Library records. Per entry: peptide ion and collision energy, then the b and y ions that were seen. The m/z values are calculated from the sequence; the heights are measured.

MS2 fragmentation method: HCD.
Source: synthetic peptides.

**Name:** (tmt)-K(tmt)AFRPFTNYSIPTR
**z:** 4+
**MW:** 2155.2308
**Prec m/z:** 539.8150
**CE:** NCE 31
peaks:
175.119|63 y1, 187.113|14 y3^2,
276.167|3 y2, 294.218|10 b1^2,
321.216|7 b4^3, 329.736|3 b2^2,
373.219|96 y3, 402.590|3 b6^3,
403.270|4 b3^2, 436.273|7 b7^3,
474.287|27 b8^3, 486.303|21 y4,
528.641|33 b9^3, 557.652|100 b10^3,
573.336|53 y5, 595.347|40 b11^3,
598.309|3 y10^2, 653.905|6 b7^2,
661.380|14 b13^3, 710.927|29 b8^2,
736.399|20 y6, 749.894|4 y12^2,
785.412|11 y13^2, 792.459|14 b9^2,
835.975|77 b10^2, 850.442|13 y7,
892.517|33 b11^2, 951.489|7 y8,
1195.611|4 y10
END

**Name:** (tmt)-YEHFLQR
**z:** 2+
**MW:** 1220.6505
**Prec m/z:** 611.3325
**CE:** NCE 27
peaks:
175.119|100 y1, 303.178|7 y2,
393.234|33 b1, 403.705|26 b4^2,
416.262|10 y3, 460.247|13 b5^2,
522.276|69 b2, 524.277|54 b6^2,
563.330|14 y4, 659.335|32 b3,
700.389|62 y5, 806.403|20 b4,
829.432|25 y6, 919.488|29 b5,
1047.546|36 b6
END

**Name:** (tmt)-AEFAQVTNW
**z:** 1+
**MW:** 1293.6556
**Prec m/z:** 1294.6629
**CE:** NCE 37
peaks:
301.207|25 b1, 319.140|1 y2,
430.250|78 b2, 577.318|73 b3,
648.355|78 b4, 776.414|100 b5,
875.482|20 b6, 976.530|7 b7,
1090.573|3 b8
END

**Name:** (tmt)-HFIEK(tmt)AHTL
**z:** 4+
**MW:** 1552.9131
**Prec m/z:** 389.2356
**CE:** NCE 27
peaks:
132.102|11 y1, 184.118|22 b1^2,
233.150|23 y2, 257.652|10 b2^2,
314.194|7 b3^2, 347.548|1 y7^3,
367.229|100 b1, 370.208|3 y3,
371.899|48 b5^3, 378.716|9 b4^2,
395.578|45 b6^3, 396.571|4 y8^3,
399.755|4 y5^2, 441.264|24 b7^3,
464.277|40 y6^2, 474.947|24 b8^3,
514.298|39 b2, 520.819|24 y7^2,
557.345|27 b5^2, 592.863|100 b6^2,
594.353|11 y8^2, 627.382|4 b3,
661.393|2 b7^2, 756.424|2 b4
END

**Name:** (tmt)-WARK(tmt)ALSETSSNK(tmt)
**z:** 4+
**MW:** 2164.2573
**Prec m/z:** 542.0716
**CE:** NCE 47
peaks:
322.198|8 b3^2, 357.899|3 b5^3,
376.276|100 y1, 416.250|29 b1,
424.604|3 b7^3, 467.619|17 b8^3,
487.287|18 b2, 490.319|67 y2,
500.826|6 b4^2, 536.345|10 b5^2,
560.333|8 y11^3, 577.351|64 y3,
592.887|11 b6^2, 636.403|6 b7^2,
643.388|15 b3, 664.383|41 y4,
700.924|20 b8^2, 751.448|10 b9^2,
765.430|13 y5, 981.505|6 y7
END